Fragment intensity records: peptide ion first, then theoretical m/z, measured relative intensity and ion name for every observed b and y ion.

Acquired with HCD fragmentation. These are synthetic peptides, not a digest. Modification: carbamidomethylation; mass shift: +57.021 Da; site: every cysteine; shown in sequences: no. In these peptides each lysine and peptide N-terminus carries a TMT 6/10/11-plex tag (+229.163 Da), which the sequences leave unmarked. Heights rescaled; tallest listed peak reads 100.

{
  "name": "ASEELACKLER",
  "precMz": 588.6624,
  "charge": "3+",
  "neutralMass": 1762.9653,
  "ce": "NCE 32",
  "peakList": {"175.119": [62, "y1+"],"301.207": [11, "b1+"],"304.162": [3, "y2+"],"387.755": [3, "y4++"],"388.239": [4, "b2+"],"417.246": [3, "y3+"],"467.771": [4, "y5++"],"503.289": [5, "y6++"],"517.282": [16, "b3+"],"559.831": [47, "y7++"],"624.353": [21, "y8++"],"646.325": [56, "b4+"],"674.371": [34, "b8++"],"688.874": [5, "y9++"],"730.913": [23, "b9++"],"732.390": [26, "y10++"],"759.409": [23, "b5+"],"795.434": [100, "b10++"],"830.446": [11, "b6+"],"934.534": [3, "y5+"],"990.476": [2, "b7+"],"1005.571": [5, "y6+"]}
}

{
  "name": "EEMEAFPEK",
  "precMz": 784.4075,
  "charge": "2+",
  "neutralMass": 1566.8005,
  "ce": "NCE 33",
  "peakList": {"359.213": [23, "b1+"],"376.276": [56, "y1+"],"488.255": [29, "b2+"],"505.318": [15, "y2+"],"602.371": [100, "y3+"],"619.296": [15, "b3+"],"748.339": [44, "b4+"],"749.440": [26, "y4+"],"819.376": [59, "b5+"],"820.477": [19, "y5+"],"949.519": [13, "y6+"],"966.444": [63, "b6+"],"1080.560": [11, "y7+"],"1192.539": [13, "b8+"],"1209.602": [13, "y8+"]}
}

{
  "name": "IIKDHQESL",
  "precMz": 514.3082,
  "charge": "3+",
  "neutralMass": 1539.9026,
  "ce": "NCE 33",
  "peakList": {"110.071": [5, "imm H"],"132.102": [8, "y1+"],"219.134": [13, "y2+"],"343.254": [2, "b1+"],"348.177": [2, "y3+"],"407.302": [4, "b3++"],"464.815": [56, "b4++"],"476.235": [1, "y4+"],"533.345": [100, "b5++"],"597.374": [20, "b6++"],"613.294": [1, "y5+"],"661.895": [11, "b7++"],"705.411": [2, "b8++"]}
}

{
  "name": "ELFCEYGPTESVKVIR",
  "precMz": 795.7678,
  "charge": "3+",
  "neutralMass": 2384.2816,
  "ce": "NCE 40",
  "peakList": {"175.119": [99, "y1+"],"288.203": [10, "y2+"],"359.213": [100, "b1+"],"372.768": [3, "y4++"],"387.271": [9, "y3+"],"465.819": [19, "y6++"],"472.297": [87, "b2+"],"530.340": [3, "y7++"],"580.864": [4, "y8++"],"619.365": [79, "b3+"],"629.390": [27, "y9++"],"657.901": [26, "y10++"],"739.432": [27, "y11++"],"744.529": [10, "y4+"],"779.396": [49, "b4+"],"843.598": [6, "y5+"],"883.969": [10, "y13++"],"908.439": [91, "b5+"],"930.630": [27, "y6+"],"957.503": [5, "y14++"],"1000.016": [6, "b13++"],"1014.045": [8, "y15++"],"1059.672": [12, "y7+"],"1071.502": [27, "b6+"],"1106.092": [6, "b15++"],"1128.523": [33, "b7+"],"1160.720": [20, "y8+"],"1257.773": [29, "y9+"],"1314.794": [50, "y10+"],"1477.858": [17, "y11+"],"1606.900": [5, "y12+"],"1766.931": [3, "y13+"]}
}

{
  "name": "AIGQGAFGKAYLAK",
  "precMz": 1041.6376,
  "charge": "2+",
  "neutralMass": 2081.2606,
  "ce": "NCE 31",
  "peakList": {"301.207": [53, "b1+"],"376.276": [100, "y1+"],"414.291": [63, "b2+"],"447.313": [54, "y2+"],"471.313": [17, "b3+"],"560.397": [32, "y3+"],"599.371": [34, "b4+"],"604.892": [13, "y7++"],"656.393": [16, "b5+"],"678.426": [17, "y8++"],"723.460": [37, "y4+"],"727.430": [33, "b6+"],"742.456": [16, "y10++"],"761.943": [22, "b11++"],"794.497": [33, "y5+"],"818.485": [47, "b12++"],"834.995": [46, "y12++"],"854.003": [35, "b13++"],"874.498": [25, "b7+"],"891.538": [54, "y13++"],"931.520": [11, "b8+"],"1208.777": [27, "y7+"],"1288.778": [38, "b9+"],"1355.845": [31, "y8+"],"1483.904": [23, "y10+"],"1522.878": [17, "b11+"],"1635.962": [23, "b12+"],"1668.984": [39, "y12+"],"1782.068": [18, "y13+"]}
}

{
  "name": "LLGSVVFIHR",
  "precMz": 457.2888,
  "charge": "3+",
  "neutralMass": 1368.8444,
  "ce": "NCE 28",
  "peakList": {"156.593": [2, "y2++"],"175.119": [11, "y1+"],"213.135": [4, "y3++"],"286.669": [20, "y4++"],"312.178": [21, "y2+"],"336.203": [19, "y5++"],"343.254": [4, "b1+"],"385.737": [2, "y6++"],"425.262": [39, "y3+"],"456.338": [4, "b2+"],"513.360": [11, "b3+"],"572.330": [100, "y4+"],"600.392": [62, "b4+"],"671.399": [38, "y5+"],"699.460": [66, "b5+"],"770.467": [2, "y6+"],"798.529": [18, "b6+"],"945.597": [3, "b7+"]}
}

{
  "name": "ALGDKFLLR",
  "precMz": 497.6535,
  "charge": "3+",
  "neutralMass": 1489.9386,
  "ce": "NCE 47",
  "peakList": {"175.119": [100, "y1+"],"288.203": [11, "y2+"],"301.207": [43, "b1+"],"401.287": [8, "y3+"],"414.291": [19, "b2+"],"453.310": [14, "y5++"],"471.313": [17, "b3+"],"472.302": [64, "b5++"],"510.824": [3, "y6++"],"539.335": [5, "y7++"],"545.837": [23, "b6++"],"548.355": [9, "y4+"],"586.340": [61, "b4+"],"595.877": [2, "y8++"],"602.379": [5, "b7++"],"1077.662": [3, "y7+"]}
}